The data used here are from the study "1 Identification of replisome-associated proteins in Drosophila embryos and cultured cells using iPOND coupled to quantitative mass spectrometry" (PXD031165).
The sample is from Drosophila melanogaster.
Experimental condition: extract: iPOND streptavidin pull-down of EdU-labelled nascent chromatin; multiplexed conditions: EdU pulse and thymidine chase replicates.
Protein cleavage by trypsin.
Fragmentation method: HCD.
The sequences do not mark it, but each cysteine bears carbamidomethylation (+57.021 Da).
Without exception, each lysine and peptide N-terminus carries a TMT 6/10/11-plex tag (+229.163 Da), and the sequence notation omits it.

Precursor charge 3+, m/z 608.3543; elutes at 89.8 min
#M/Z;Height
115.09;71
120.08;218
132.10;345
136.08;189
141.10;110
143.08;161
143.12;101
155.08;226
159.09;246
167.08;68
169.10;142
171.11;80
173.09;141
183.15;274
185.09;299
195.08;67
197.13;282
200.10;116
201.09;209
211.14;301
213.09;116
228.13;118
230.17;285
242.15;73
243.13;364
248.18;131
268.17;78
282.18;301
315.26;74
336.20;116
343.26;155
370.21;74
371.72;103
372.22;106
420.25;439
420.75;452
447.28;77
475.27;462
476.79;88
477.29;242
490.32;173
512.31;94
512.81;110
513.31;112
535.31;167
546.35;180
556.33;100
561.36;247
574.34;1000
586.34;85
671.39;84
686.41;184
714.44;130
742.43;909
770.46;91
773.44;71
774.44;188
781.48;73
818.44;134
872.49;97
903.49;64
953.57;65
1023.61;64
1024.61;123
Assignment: SGTVPAPLAVGLGAAAEL - probable
PTMs: only the fixed ones | Formula: C79[13C]4H140N19[15N]O25 | Mass error: +0.4 ppm | Explained intensity: 39% | From protein: Cysteine desulfurase, mitochondrial (Nfs1, Q9VKD3) | Species: Drosophila melanogaster | Observed mass: 1822.041 Da | Cleavage: one end was not made by the enzyme
Assigned peaks: 132.10 y1 | 200.10 int GAA | 228.13 int AVG | 230.17 cleaved tag | 242.15 int LGA | 243.13 y2-H2O | 268.17 int VPA | 282.18 int APL | 447.28 a3 | 475.27 b3 | 546.35 a4 | 556.33 b4-H2O | 574.34 b4 | 671.39 b5 | 714.44 a6 | 742.43 b6 | 1023.61 b9